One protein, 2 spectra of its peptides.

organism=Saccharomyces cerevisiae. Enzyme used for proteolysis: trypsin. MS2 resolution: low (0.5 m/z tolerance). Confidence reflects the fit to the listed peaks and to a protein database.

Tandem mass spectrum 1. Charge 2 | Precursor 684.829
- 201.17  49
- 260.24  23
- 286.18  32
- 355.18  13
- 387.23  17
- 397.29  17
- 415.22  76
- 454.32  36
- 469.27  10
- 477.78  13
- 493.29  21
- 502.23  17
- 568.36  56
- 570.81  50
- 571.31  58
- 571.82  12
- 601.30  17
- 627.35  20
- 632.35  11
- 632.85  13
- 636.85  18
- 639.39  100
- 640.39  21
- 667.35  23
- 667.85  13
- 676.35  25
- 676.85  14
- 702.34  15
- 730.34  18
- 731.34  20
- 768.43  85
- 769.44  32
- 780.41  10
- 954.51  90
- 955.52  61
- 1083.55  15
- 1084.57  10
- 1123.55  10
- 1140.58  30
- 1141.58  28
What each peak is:
ion	m/z
a2	201.17
y2	260.24
b3	286.18
a4	387.23
y3	397.29
b4	415.22
y4	454.32
y8^2+	477.78
y5	568.36
y10^2+	570.81
b5	601.30
y11^2+	627.35
y6	639.39
y6 iso1	640.39
a6	702.34
b6	730.34
y7	768.43
y7 iso1	769.44
y8	954.51
y8 iso1	955.52
y9	1083.55
y9 iso1	1084.57
y10-NH3	1123.55
y10	1140.58
Likeliest peptide: DIGEWEANGHLK - high

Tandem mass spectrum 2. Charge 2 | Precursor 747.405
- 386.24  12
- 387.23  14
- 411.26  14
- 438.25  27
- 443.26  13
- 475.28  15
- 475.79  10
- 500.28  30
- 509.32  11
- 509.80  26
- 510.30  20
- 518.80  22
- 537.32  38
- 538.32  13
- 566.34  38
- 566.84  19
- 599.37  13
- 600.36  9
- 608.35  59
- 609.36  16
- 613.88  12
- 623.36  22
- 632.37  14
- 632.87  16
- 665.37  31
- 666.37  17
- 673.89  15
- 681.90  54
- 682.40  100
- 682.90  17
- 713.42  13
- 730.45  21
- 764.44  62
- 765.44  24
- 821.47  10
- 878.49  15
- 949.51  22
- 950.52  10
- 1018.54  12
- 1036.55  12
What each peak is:
ion	m/z
b4	438.25
a5	509.32
b5	537.32
b5 iso1	538.32
y6-NH3	599.37
b6	608.35
b6 iso1	609.36
b7	665.37
b7 iso1	666.37
b15^2+	681.90
y8-NH3	713.42
y8	730.45
b8	764.44
b8 iso1	765.44
b9	821.47
b10	878.49
b11	949.51
b11 iso1	950.52
b12-H2O	1018.54
b12	1036.55
Likeliest peptide: HSNVVAGVGGASLNVL - high

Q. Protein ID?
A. Long-chain-fatty-acid--CoA ligase 1 (FAA1, P30624).

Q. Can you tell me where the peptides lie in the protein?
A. HSNVVAGVGGASLNVL (284-299), DIGEWEANGHLK (538-549).

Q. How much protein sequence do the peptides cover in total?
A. Of 700 residues, they cover 28 (4%).